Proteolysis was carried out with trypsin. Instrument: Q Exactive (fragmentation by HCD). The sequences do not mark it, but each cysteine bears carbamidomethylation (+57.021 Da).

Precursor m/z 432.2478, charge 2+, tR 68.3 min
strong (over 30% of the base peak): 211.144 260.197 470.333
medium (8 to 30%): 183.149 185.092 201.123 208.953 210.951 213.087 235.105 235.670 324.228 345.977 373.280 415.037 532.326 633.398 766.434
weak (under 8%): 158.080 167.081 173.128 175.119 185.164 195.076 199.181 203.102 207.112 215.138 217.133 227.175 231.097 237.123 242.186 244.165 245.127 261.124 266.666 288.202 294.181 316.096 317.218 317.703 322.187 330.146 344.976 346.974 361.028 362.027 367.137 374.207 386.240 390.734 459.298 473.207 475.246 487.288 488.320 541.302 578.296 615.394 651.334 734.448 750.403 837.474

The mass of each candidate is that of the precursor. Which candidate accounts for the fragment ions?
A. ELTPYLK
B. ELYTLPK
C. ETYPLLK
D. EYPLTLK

Option C.

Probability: 98%
Assignments:
260.197	y2
373.280	y3
470.333	y4
235.670	y4^2
633.398	y5
734.448	y6
231.097	b2
242.186	y2-H2O
213.087	b2-H2O
473.207	b4-H2O
203.102	a2
324.228	internal PLL
374.207	internal YPL
487.288	internal YPLL